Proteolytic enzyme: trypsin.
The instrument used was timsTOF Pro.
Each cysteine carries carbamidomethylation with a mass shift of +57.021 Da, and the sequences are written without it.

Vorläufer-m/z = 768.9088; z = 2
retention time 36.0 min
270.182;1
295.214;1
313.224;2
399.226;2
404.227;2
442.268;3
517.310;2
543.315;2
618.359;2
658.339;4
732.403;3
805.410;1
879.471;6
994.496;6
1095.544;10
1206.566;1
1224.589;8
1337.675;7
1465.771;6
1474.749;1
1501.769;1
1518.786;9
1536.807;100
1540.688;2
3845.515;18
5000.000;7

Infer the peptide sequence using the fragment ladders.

Precursor at m/z 768.9088 and 2+, hence neutral mass 1535.803 Da.

Stepping through the y ions from the C-terminus, beginning from water plus a proton (19.018):
y ion 404.227: +385.209 = a gap of unknown composition
y ion 517.310: +113.083 = L/I
y ion 618.359: +101.049 = T
y ion 732.403: +114.044 = N
y ion 879.471: +147.068 = F
y ion 994.496: +115.025 = D
y ion 1095.544: +101.048 = T
y ion 1224.589: +129.045 = E
y ion 1337.675: +113.086 = L/I
y ion 1465.771: +128.096 = K
From the final y ion to the full peptide (MH+): 71.04 = A

Stepping through the b ions from the N-terminus, beginning from a proton (1.007):
b ion 313.224: +312.217 = possibly R + R
b ion 442.268: +129.044 = E
b ion 543.315: +101.047 = T
b ion 658.339: +115.024 = D
b ion 805.410: +147.071 = F

What the steps support is AKLETDFNTL(385.209 Da); they leave the rest open. Any L could be I.

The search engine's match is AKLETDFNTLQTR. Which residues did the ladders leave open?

Gap 385.209 -> QTR (385.207)
Total: 1535.794 Da calculated, 1535.803 Da from the precursor.

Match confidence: 0.99
Explained peaks: y(3) (404.227), y(4) (517.310), y(5) (618.359), y(6) (732.403), y(7) (879.471), y(8) (994.496), y(9) (1095.544), y(10) (1224.589), y(11) (1337.675), y(12) (1465.771), b(3) (313.224), b(4) (442.268), b(5) (543.315), b(6) (658.339), b(7) (805.410), b(3)-H2O (295.214), parent (1536.807)